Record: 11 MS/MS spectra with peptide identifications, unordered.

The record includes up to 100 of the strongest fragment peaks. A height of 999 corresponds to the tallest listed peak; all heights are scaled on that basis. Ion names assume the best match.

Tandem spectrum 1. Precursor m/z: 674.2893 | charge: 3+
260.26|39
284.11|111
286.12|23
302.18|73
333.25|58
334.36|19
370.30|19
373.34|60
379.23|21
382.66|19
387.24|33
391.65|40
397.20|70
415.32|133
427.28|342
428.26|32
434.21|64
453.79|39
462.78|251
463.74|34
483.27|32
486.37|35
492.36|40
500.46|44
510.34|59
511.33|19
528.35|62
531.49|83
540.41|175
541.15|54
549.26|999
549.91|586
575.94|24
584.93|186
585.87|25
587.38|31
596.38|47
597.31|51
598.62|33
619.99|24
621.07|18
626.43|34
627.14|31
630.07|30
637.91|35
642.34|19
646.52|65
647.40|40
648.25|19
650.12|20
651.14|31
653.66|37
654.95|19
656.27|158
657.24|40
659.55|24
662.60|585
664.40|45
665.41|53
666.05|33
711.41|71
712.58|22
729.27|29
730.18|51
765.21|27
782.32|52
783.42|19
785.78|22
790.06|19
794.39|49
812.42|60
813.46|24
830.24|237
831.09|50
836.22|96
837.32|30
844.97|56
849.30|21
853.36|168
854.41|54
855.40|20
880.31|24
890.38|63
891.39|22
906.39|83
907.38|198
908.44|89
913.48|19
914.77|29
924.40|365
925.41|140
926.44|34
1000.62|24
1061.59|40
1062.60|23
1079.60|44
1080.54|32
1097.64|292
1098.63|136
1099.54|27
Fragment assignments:
333.25: y3 +SAR
434.21: y4 +T
597.31: y5 +Y
711.41: y6 +N
812.42: y7 +T
1000.62: y9 +ST
1097.64: y10 +P
549.26: y10²⁺
584.93: y11²⁺ +A
782.32: b6
853.36: b7 +A
427.28: b7²⁺
924.40: b8 +A
462.78: b8²⁺
540.41: y10-H2O²⁺
906.39: b8-H2O
907.38: b8-NH3
397.20: a3
836.22: b15-H2O²⁺ or b7-NH3
712.58: y6 13C
783.42: b6 13C
813.46: y7 13C
854.41: b7 13C
908.44: b8-NH3 13C
925.41: b8 13C
1098.63: y10 13C
Peptide matches:
- TC[Carbamidomethyl]YNENAAPSTTNYTSAR (confidence 99%)
Formula: C82H125N25O33S
Bond coverage: 9 of 17
From protein: GH16 domain-containing protein (CHLRE_02g115950v5, A0A2K3E3A1)

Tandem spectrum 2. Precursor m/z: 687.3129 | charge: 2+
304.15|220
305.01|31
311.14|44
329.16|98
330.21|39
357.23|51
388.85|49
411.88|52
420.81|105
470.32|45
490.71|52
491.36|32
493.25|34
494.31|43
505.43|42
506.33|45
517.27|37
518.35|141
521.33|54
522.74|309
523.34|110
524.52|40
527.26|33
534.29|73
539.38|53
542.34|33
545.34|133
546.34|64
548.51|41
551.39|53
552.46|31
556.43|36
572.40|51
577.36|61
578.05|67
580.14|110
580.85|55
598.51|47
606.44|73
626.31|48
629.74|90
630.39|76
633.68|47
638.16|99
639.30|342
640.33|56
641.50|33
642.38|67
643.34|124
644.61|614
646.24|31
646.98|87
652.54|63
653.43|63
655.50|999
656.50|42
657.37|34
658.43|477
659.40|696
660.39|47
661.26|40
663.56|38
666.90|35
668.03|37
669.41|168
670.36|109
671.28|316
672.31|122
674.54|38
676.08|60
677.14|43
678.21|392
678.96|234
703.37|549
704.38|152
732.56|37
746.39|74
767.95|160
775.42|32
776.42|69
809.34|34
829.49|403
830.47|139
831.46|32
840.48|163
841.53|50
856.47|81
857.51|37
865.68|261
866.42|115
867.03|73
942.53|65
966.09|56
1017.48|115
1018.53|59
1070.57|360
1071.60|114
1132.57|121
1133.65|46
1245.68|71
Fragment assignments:
493.25: y4
606.44: y5 +L
703.37: y6 +P
840.48: y7 +H
420.81: y7²⁺
522.74: y9²⁺ +GF
580.14: y10²⁺ +D
629.74: y11²⁺ +V
534.29: b5
671.28: b6 +H
506.33: a5
643.34: a6
678.21: prec-H2O²⁺
672.31: b6 13C
704.38: y6 13C
841.53: y7 13C
Peptide matches:
- DVDGFHPLNM[Oxidation]GR (confidence 99%)
Formula: C58H88N18O19S
Bond coverage: 7 of 11
From protein: methenyltetrahydrofolate cyclohydrolase (CHLRE_03g162650v5, A0A2K3DWI3)

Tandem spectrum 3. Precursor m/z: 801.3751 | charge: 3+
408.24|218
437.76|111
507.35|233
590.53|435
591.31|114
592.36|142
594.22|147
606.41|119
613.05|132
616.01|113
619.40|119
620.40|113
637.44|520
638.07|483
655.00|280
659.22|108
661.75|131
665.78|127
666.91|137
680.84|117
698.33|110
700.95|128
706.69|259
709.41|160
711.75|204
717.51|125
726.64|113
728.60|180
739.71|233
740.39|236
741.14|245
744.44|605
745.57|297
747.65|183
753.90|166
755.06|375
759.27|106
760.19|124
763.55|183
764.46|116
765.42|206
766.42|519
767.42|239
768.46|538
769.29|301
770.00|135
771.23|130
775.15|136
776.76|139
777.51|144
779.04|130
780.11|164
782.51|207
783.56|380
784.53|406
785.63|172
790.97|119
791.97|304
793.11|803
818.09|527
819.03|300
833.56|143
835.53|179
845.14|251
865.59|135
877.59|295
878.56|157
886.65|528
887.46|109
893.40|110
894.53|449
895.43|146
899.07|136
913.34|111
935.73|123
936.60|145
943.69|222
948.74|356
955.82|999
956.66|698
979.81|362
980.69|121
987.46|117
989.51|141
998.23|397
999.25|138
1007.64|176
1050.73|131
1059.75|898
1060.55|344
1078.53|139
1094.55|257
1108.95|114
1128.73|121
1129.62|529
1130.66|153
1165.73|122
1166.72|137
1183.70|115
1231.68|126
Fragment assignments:
408.24: y3 +C[Carbamidomethyl]TK
507.35: y4 +V
606.41: y5 +V
766.42: y6 +C[Carbamidomethyl]
894.53: y7 +Q
1007.64: y8 +L
1094.55: y9 +S
1165.73: y10 +A
818.09: y14²⁺
886.65: y15²⁺ +H
979.81: y17²⁺ +SV
1059.75: y18²⁺ +C[Carbamidomethyl]
768.46: b8
865.59: b9 +P
619.40: b12²⁺ +DKE
655.00: b13²⁺ +A
698.33: b14²⁺ +S
755.06: b15²⁺ +L
899.07: b17²⁺ +QC[Carbamidomethyl]
948.74: b18²⁺ +V
998.23: b19²⁺ +V
1128.73: b21²⁺ +C[Carbamidomethyl]T
767.42: y6 13C
769.29: b8 13C
895.43: y7 13C
Peptide matches:
- GGAVC[Carbamidomethyl]SVHPDKEASLQC[Carbamidomethyl]VVC[Carbamidomethyl]TK (confidence 99%)
Formula: C98H164N30O34S3
Bond coverage: 14 of 21
From protein: Endonuclease/exonuclease/phosphatase domain-containing protein (CHLRE_11g475900v5, A8JFP4)

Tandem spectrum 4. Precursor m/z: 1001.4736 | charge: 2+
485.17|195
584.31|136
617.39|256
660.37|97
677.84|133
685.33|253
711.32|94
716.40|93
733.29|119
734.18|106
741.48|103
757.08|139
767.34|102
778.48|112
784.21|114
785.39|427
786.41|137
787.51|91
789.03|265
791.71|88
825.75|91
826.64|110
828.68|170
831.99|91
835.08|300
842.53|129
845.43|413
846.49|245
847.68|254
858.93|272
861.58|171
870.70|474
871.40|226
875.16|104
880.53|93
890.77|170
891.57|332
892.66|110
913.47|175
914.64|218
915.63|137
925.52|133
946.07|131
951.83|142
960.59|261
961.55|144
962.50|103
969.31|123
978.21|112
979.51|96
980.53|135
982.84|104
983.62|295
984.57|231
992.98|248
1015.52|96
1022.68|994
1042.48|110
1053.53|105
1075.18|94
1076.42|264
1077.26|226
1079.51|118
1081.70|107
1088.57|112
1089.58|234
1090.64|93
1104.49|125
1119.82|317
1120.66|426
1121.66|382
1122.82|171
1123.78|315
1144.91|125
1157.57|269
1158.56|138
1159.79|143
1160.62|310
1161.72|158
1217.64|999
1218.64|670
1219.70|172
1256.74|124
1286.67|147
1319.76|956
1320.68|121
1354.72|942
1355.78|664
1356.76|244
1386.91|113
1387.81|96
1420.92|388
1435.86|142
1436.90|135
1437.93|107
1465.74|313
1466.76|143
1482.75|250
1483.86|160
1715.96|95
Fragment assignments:
617.39: y5
716.40: y6 +V
845.43: y7 +E
960.59: y8 +D
1089.58: y9 +E
1160.62: y10 +A
1217.64: y11 +G
1354.72: y12 +H
677.84: y12²⁺
1482.75: y13 +Q
835.08: y15²⁺ +SV
870.70: y16²⁺ +A
785.39: b7
842.53: b8 +G
913.47: b9 +A
1042.48: b10 +E
1157.57: b11 +D
1286.67: b12 +E
1465.74: y13-NH3
786.41: b7 13C
846.49: y7 13C
961.55: y8 13C
1090.64: y9 13C
1158.56: b11 13C
1161.72: y10 13C
1218.64: y11 13C
1355.78: y12 13C
1466.76: y13-NH3 13C
1483.86: y13 13C
Peptide matches:
- YVASVQHGAEDEVAEELR (confidence 99%)
Formula: C85H132N24O32
Bond coverage: 11 of 17
From protein: K Homology domain-containing protein (CHLRE_02g110500v5, A0A2K3E2Z8)

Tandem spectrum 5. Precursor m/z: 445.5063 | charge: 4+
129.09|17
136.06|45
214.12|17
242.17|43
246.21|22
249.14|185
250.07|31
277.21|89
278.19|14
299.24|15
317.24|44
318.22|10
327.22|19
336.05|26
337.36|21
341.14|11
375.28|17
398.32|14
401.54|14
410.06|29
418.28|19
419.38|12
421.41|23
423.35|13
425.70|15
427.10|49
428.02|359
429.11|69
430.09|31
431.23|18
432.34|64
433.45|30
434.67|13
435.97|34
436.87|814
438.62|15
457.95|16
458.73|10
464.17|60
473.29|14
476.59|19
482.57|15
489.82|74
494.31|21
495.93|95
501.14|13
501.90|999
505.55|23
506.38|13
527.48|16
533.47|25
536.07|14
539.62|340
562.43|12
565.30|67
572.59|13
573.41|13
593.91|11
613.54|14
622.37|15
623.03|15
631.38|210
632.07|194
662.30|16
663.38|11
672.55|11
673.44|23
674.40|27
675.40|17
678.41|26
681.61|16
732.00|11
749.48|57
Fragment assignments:
246.21: y2 +AR
317.24: y3 +A
673.44: y7
337.36: y7²⁺
631.38: y12²⁺
501.90: y14³⁺ +IK
277.21: b2 +YL
489.82: b8²⁺
249.14: a2
539.62: y10²⁺ or y15³⁺
Peptide matches:
- YLIKPSYLKPASTAAR (confidence 99%)
Formula: C83H135N21O22
Bond coverage: 6 of 15
From protein: Uncharacterized protein (CHLRE_08g368800v5, A0A2K3DH42)

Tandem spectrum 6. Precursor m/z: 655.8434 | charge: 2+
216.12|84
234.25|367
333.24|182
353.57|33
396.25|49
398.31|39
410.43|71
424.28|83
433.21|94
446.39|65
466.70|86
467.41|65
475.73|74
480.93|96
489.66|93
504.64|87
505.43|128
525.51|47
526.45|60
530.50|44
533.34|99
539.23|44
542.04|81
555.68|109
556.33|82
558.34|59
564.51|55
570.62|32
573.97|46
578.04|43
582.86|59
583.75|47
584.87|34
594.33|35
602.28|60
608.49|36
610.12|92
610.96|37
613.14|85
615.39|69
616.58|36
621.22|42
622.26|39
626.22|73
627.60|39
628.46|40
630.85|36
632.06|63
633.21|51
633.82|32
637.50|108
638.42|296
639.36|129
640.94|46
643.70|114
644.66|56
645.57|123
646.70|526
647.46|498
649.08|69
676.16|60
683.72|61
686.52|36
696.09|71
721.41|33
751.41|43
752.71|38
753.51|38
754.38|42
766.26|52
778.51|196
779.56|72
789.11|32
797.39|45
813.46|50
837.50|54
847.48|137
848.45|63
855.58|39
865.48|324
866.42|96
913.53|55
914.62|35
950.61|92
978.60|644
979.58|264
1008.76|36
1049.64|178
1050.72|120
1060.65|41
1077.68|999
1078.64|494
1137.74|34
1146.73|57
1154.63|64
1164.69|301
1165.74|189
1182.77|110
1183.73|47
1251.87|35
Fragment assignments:
234.25: y2 +SK
333.24: y3 +V
446.39: y4 +L
533.34: y5 +S
913.53: y8 +C[Carbamidomethyl]GY
1154.63: y10 +QI
398.31: b3 +RQI
558.34: b4 +C[Carbamidomethyl]
615.39: b5 +G
778.51: b6 +Y
865.48: b7 +S
978.60: b8 +L
1077.68: b9 +V
1164.69: b10 +S
1137.74: y10-NH3
847.48: b7-H2O
1060.65: b9-NH3
1146.73: b10-H2O
837.50: a7
950.61: a8
1049.64: a9
646.70: prec-H2O²⁺
616.58: b5 13C
779.56: b6 13C
866.42: b7 13C
914.62: y8 13C
979.58: b8 13C
1078.64: b9 13C
1165.74: b10 13C
Peptide matches:
- RQIC[Carbamidomethyl]GYSLVSK (confidence 99%)
Formula: C56H95N17O17S
Bond coverage: 9 of 10
From protein: Uncharacterized protein (CHLRE_02g143367v5, A0A2K3E4J9)

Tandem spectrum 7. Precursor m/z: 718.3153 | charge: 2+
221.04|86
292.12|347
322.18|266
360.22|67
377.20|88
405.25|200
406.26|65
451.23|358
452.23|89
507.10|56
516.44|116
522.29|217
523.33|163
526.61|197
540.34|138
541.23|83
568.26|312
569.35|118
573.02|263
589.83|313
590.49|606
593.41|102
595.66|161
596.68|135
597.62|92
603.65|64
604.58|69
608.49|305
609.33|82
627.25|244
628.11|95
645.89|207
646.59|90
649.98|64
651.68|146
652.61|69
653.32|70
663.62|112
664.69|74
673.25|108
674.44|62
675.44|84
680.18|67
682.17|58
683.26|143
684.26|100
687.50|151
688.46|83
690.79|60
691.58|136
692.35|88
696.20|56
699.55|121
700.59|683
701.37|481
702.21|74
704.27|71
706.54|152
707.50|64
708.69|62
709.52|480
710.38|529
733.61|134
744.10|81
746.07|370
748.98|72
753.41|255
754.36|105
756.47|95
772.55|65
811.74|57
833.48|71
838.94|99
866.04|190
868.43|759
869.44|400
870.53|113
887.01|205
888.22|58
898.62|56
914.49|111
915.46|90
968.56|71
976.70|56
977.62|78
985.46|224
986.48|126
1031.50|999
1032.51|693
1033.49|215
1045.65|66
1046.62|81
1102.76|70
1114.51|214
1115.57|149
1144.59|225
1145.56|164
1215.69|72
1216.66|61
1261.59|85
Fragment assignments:
322.18: y2 +FR
451.23: y3 +E
522.29: y4 +A
593.41: y5 +A
753.41: y6 +C[Carbamidomethyl]
868.43: y7 +D
1031.50: y8 +Y
516.44: y8²⁺
1144.59: y9 +L
573.02: y9²⁺
1215.69: y10 +A
608.49: y10²⁺
221.04: b2 +GY
292.12: b3 +A
405.25: b4 +L
568.26: b5 +Y
683.26: b6 +D
914.49: b8 +C[Carbamidomethyl]A
985.46: b9 +A
1114.51: b10 +E
1261.59: b11 +F
540.34: a5
377.20: y6²⁺ or a4
709.52: prec-H2O²⁺
406.26: b4 13C
452.23: y3 13C
569.35: b5 13C
754.36: y6 13C
869.44: y7 13C
986.48: b9 13C
1032.51: y8 13C
1115.57: b10 13C
1145.56: y9 13C
1216.66: y10 13C
Peptide matches:
- GYALYDC[Carbamidomethyl]AAEFR (confidence 99%)
Formula: C64H90N16O20S
Bond coverage: 10 of 11
From protein: Snurportin-1 (CHLRE_16g666000v5, A0A2K3CTV5)

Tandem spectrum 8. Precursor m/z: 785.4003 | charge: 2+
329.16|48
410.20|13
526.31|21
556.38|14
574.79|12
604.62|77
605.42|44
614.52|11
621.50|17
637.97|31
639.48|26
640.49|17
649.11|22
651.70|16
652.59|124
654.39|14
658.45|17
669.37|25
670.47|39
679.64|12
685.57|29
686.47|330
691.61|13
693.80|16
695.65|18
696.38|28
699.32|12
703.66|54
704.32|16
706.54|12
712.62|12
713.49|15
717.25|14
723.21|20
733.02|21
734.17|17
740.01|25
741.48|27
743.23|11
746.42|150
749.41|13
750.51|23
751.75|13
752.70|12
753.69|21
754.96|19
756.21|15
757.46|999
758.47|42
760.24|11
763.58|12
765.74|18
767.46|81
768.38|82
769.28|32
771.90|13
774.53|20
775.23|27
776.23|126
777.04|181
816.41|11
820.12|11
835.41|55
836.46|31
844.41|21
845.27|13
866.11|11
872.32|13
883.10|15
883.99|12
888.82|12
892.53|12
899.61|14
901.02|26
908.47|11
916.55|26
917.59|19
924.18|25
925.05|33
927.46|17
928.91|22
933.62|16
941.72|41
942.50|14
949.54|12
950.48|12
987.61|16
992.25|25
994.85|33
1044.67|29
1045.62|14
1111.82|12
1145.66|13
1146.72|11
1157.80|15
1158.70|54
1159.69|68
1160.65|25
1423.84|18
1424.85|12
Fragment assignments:
526.31: y4
767.46: y6 +LQ
916.55: b7
1044.67: b8 +Q
750.51: y6-NH3
776.23: prec-H2O²⁺
917.59: b7 13C
1045.62: b8 13C
Peptide matches:
- QRLNQYLQTYDK (confidence 90%)
Formula: C69H108N20O22
Bond coverage: 3 of 11
From protein: 60S acidic ribosomal protein P0 (CHLRE_12g520500v5, A8J5Z0)

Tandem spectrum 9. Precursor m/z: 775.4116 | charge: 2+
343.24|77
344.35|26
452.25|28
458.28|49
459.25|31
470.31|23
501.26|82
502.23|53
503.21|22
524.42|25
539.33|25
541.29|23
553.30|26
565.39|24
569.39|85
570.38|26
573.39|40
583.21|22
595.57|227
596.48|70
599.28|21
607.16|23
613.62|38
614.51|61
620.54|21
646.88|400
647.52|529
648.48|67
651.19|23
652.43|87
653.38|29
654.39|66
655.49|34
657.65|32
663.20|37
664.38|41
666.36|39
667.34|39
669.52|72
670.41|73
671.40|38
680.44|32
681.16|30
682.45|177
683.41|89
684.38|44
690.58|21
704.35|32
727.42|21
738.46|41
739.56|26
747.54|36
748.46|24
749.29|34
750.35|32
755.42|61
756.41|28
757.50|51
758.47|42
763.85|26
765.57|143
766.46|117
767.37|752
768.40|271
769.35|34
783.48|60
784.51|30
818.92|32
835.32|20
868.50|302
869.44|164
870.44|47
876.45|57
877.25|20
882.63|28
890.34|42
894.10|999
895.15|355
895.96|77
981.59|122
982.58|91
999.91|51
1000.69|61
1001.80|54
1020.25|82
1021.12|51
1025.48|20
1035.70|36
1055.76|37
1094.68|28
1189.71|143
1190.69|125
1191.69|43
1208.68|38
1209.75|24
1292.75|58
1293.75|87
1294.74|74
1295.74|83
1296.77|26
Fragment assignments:
343.24: y3 +PAR
458.28: y4 +D
573.39: y5 +D
670.41: y6 +P
767.37: y7 +P
868.50: y8 +T
981.59: y9 +L
1094.68: y10 +L
1208.68: y12 +GG
569.39: b6
682.45: b7 +L
783.48: b8 +T
652.43: y6-H2O
664.38: b7-H2O
765.57: b8-H2O
1189.71: b12-H2O
570.38: b6 13C
671.40: y6 13C
683.41: b7 13C
768.40: y7 13C
784.51: b8 13C
869.44: y8 13C
982.58: y9 13C
1209.75: y12 13C
Peptide matches:
- LVEGGLLTPPDDPAR (confidence 99%)
Formula: C68H112N18O23
Bond coverage: 9 of 14
From protein: Uncharacterized protein (CHLRE_07g315400v5, A8I699)

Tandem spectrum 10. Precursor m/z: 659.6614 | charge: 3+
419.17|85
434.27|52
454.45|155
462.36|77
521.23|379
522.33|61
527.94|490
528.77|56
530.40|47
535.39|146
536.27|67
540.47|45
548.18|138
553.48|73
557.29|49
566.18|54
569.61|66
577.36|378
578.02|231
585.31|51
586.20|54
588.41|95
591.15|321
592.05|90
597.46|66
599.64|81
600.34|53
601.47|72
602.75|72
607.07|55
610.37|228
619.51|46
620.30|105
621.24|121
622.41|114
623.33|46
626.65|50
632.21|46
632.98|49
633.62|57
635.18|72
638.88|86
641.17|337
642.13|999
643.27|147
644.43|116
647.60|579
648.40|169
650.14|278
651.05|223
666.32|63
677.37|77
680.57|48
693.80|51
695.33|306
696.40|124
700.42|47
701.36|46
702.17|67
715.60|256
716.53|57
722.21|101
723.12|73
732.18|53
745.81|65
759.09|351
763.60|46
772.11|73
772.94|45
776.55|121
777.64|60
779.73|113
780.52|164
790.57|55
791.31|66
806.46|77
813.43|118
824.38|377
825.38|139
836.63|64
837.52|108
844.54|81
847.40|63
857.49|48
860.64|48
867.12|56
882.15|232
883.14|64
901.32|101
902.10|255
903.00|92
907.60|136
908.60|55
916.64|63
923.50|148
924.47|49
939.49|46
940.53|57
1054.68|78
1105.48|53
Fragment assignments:
419.17: y3 +DER
548.18: y4 +E
695.33: y5 +F
824.38: y6 +E
923.50: y7 +V
521.23: b5
836.63: b8 +PAF
907.60: b9 +A
454.45: b9²⁺
1054.68: b10 +F
527.94: b10²⁺
577.36: b11²⁺ +V
642.13: b12²⁺ +E
715.60: b13²⁺ +F
837.52: b15²⁺ +ED
902.10: b16²⁺ +E
522.33: b5 13C
696.40: y5 13C
825.38: y6 13C
908.60: b9 13C
924.47: y7 13C
Peptide matches:
- IGPRPPAFAFVEFEDER (confidence 99%)
Formula: C92H133N23O26
Bond coverage: 10 of 16
From protein: RRM domain-containing protein (CHLRE_01g026450v5, A8HQ72)

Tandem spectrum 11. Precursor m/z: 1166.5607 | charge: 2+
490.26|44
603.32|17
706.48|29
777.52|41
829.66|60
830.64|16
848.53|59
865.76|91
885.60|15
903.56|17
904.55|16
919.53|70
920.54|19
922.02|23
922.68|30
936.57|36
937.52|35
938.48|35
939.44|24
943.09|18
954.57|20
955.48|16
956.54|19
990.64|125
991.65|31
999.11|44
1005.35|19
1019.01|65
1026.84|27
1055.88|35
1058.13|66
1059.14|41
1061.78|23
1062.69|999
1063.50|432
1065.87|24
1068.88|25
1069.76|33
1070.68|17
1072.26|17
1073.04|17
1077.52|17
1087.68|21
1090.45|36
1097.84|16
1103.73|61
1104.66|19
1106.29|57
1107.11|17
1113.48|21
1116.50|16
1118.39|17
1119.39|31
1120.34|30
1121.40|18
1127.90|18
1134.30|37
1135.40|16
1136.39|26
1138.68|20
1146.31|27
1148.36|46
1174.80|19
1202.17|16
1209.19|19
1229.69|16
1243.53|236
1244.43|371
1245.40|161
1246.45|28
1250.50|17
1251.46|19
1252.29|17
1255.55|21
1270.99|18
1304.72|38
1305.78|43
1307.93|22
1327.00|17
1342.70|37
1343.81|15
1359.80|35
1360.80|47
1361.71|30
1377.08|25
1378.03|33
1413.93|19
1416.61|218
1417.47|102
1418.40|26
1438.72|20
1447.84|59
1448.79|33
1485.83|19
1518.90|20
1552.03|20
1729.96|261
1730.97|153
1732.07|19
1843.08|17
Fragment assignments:
706.48: y8
777.52: y9 +A
848.53: y10 +A
919.53: y11 +A
990.64: y12 +A
1103.73: y13 +I
1360.80: y16 +DAA
1447.84: y17 +S
1518.90: y18 +A
1729.96: y20 +PN
865.76: y20²⁺
490.26: b3 +YYY
1087.68: b9
1342.70: b12 +AAI
920.54: y11 13C
991.65: y12 13C
1104.66: y13 13C
1361.71: y16 13C
1448.79: y17 13C
1730.97: y20 13C
Peptide matches:
- YYYLPNASDAAIAAAASGAMAAAK (confidence 99%)
Formula: C104H158N26O33S
Bond coverage: 12 of 23
From protein: Mg-protoporphyrin IX chelatase (CHLRE_05g242000v5, A8I531)

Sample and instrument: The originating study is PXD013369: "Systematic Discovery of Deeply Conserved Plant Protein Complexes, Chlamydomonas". Derived from Chlamydomonas reinhardtii. Native lysis (liquid N2 grinding, freeze-thaw, NP40 buffer, sonication) or CelLytic PN nuclear extraction; SEC (BioSep-SEC-s4000) or mixed-bed ion exchange (PolyWAX-PolyWAX-PolyCAT); trypsin digestion (SP3 or in solution); C18 desalting; 75 min topspeed CID LC-MS/MS on Orbitrap Fusion or Fusion Lumos. Conditions of this sample: run type: fraction series; strain: UTEX 2337 (cell wall-less); material: whole cells; extract: nuclear extract (CelLytic PN kit); method: size exclusion fractionation (BioSep-SEC-s4000), Orbitrap Fusion; fraction: 34. Proteins were subjected to digestion with trypsin. Fragment masses are of low resolution, good to about 0.5 m/z.